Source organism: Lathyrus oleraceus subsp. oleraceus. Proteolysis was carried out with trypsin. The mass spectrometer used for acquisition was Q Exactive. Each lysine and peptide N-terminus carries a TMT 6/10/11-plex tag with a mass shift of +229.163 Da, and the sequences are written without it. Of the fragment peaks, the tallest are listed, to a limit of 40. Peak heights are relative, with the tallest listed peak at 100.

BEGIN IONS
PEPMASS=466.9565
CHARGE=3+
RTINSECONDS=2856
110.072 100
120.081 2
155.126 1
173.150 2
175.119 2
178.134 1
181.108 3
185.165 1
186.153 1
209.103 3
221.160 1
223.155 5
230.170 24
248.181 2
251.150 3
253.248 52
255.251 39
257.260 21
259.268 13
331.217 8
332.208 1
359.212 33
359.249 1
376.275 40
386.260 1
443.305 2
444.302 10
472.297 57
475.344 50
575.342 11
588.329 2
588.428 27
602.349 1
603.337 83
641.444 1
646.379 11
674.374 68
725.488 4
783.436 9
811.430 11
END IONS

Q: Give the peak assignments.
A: y1 +K = 376.275, y2 +V = 475.344, y3 +L = 588.428, y4 +H = 725.488, b1 +E = 359.212, b2 +L = 472.297, b3 +M = 603.337, b4 +A = 674.374, b5 +H = 811.430, y1-NH3 = 359.249, a1 = 331.217, a2 = 444.302, a3 = 575.342, a4 = 646.379, a5 = 783.436, AH-CO internal = 181.108, AH internal = 209.103, HL-CO internal = 223.155, HL internal = 251.150, imm(H) = 110.072, intact tag = 230.170

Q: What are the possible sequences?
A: ELMAHLVK 99%

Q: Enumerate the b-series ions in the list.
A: b1, b2, b3, b4 and b5.

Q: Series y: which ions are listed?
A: y1, y2, y3 and y4.